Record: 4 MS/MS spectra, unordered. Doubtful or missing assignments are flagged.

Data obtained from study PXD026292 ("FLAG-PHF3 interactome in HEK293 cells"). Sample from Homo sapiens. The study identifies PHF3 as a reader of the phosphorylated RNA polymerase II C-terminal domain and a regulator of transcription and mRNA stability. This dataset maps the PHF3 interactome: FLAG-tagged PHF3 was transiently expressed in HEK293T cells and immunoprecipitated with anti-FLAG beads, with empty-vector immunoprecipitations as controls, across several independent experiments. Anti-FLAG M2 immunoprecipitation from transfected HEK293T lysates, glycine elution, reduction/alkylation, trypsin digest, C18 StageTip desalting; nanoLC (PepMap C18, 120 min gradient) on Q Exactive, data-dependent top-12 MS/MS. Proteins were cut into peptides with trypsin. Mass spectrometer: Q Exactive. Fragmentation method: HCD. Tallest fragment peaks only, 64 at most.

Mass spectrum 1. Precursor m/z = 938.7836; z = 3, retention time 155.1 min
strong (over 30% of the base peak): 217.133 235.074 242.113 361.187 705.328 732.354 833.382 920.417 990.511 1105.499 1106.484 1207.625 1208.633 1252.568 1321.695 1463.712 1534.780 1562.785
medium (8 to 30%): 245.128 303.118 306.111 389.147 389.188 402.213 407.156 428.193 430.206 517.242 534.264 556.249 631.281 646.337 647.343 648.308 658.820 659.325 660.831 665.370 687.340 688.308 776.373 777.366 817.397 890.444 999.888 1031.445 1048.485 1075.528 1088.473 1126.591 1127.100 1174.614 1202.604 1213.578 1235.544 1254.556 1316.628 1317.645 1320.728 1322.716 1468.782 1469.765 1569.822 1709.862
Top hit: SGPFGQIFRPDNFVFGQSGAGNNW[Oxidation]AK
Assignment confidence: likely
Precursor neutral mass: 2813.329 Da
Ion assignments: 534.264 is y4, 648.308 is y5, 705.328 is y6, 776.373 is y7, 833.382 is y8, 920.417 is y9, 1048.485 is y10, 1105.499 is y11, 1252.568 is y12, 1213.578 is y22 2+, 242.113 is b3, 389.188 is b4, 687.340 is b7, 990.511 is b9, 1202.604 is b11, 1316.628 is b12, 658.820 is b12 2+, 1463.712 is b13, 732.354 is b13 2+, 1562.785 is b14, 1709.862 is b15, 402.213 is y3-H2O, 517.242 is y4-NH3, 631.281 is y5-NH3, 688.308 is y6-NH3, 1031.445 is y10-NH3, 1088.473 is y11-NH3, 1235.544 is y12-NH3, 428.193 is b5-H2O, 556.249 is b6-H2O, 817.397 is b8-NH3, 361.187 is a4, 1534.780 is a14, 217.133 is internal-PF-CO, 245.128 is internal-PF, 430.206 is internal-PFGQ, 659.325 is b12 2+ iso1

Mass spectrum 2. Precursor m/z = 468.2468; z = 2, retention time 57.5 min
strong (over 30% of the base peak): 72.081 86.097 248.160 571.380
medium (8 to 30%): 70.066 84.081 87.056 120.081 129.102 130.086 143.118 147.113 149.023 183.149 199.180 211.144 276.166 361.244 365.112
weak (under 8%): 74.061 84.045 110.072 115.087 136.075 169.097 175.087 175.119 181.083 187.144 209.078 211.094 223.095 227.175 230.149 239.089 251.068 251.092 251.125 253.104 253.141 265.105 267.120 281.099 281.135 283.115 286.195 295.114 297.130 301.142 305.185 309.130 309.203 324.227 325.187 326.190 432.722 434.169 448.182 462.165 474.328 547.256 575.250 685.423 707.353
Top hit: VC[Trioxidation]NPIITK
Assignment confidence: probable
Mods: trioxidation on C2
Molecular formula: C39H70N10O14S
Explained intensity: 72%
Bond coverage: 6 of 7
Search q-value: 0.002
Precursor neutral mass: 934.479 Da
Stretches of unproven order: V1-C2
Ion assignments: 147.113 is y1, 248.160 is y2, 361.244 is y3, 474.328 is y4, 571.380 is y5, 286.195 is y5 2+, 685.423 is y6, 251.068 is b2, 365.112 is b3, 462.165 is b4, 575.250 is b5, 129.102 is y1-H2O, 130.086 is y1-NH3, 230.149 is y2-H2O, 434.169 is a4, 547.256 is a5, 183.149 is internal-PI-CO, 199.180 is internal-II-CO, 211.144 is internal-PI, 227.175 is internal-II, 324.227 is internal-PII, 325.187 is internal-NPI, 70.066 is immonium P, 72.081 is immonium V, 74.061 is immonium T, 84.081 is immonium K-NH3, 86.097 is immonium L/I, 87.056 is immonium N

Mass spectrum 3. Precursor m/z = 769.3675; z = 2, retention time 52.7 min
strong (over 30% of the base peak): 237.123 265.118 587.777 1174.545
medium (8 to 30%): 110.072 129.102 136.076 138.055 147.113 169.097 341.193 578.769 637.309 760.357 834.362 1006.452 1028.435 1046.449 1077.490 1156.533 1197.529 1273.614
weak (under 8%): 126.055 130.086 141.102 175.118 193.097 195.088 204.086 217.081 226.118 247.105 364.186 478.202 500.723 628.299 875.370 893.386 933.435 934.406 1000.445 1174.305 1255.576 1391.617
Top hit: TYVPALEQSADGHK and a sodium ion in place of a proton (+21.982 Da), position not fixed by the fragments
Assignment confidence: probable
Precursor neutral mass: 1536.720 Da
Ion assignments: 147.113 is y1, 341.193 is y3, 478.202 is y4, 1006.452 is y9, 1077.490 is y10, 1174.545 is y11, 587.777 is y11 2+, 1273.614 is y12, 637.309 is y12 2+, 265.118 is b2, 364.186 is b3, 1197.529 is b11, 1391.617 is b13, 129.102 is y1-H2O, 130.086 is y1-NH3, 1156.533 is y11-H2O, 578.769 is y11-H2O 2+, 628.299 is y12-H2O 2+, 247.105 is b2-H2O, 237.123 is a2, 760.357 is precursor-H2O 2+, 141.102 is internal-PA-CO, 169.097 is internal-PA, 195.088 is internal-GH, 110.072 is immonium H, 136.076 is immonium Y

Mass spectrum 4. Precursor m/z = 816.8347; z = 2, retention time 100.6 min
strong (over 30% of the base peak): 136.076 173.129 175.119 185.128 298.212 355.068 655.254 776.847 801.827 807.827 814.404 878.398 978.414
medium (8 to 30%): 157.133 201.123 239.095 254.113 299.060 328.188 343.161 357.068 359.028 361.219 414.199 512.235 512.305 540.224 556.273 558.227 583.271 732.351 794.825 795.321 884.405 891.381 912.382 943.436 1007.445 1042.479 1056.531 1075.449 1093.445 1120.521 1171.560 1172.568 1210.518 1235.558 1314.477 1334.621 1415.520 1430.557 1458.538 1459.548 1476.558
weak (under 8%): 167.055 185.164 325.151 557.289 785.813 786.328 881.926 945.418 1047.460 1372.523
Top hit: SLTSEDSAVYYC[Methylthio]AR, carrying a sodium ion in place of a proton (+21.982 Da) at an undetermined site
Assignment confidence: probable
Precursor neutral mass: 1631.655 Da
Ion assignments: 175.119 is y1, 891.381 is y7, 978.414 is y8, 1093.445 is y9, 201.123 is b2, 540.224 is b5, 655.254 is b6, 912.382 is b9, 1075.449 is b10, 1458.538 is b13, 1314.477 is y11-NH3, 1415.520 is y12-NH3, 795.321 is b8-H2O, 173.129 is a2, 512.235 is a5, 1047.460 is a10, 1430.557 is a13, 807.827 is precursor-H2O 2+, 136.076 is immonium Y, 1459.548 is b13 iso1